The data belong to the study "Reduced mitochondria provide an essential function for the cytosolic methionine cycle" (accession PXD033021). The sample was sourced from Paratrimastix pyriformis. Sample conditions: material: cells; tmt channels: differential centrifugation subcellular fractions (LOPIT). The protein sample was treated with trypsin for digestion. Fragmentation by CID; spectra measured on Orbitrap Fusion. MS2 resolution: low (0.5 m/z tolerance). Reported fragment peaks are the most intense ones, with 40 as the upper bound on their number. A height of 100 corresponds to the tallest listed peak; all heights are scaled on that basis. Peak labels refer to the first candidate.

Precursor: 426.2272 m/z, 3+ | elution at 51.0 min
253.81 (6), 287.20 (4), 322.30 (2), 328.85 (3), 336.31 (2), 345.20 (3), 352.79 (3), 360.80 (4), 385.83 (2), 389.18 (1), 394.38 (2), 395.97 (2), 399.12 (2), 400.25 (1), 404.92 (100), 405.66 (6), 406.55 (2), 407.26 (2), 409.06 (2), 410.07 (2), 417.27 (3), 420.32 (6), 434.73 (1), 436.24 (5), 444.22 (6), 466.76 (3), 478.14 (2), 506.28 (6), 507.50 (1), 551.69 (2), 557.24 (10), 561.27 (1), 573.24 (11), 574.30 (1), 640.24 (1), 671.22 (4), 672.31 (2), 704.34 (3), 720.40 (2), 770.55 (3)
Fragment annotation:
y3: 436.24
y4: 573.24
y4++: 287.20
y5: 720.40
y5++: 360.80
y6++: 417.27
y7++: 466.76
b1: 345.20
b2: 444.22
b3: 557.24
b4: 704.34
b4++: 352.79
y4 isotope: 574.30
Possible sequences:
- [+229.1629]-DVIM[+15.9949]HNFR: very high, 99%
Mods: a TMT 6/10/11-plex tag on the N-terminus and oxidation on M4; Error: +0.1 ppm; Cleavages seen: 5 of 7; Organism: Paratrimastix pyriformis; Precursor neutral mass: 1275.660 Da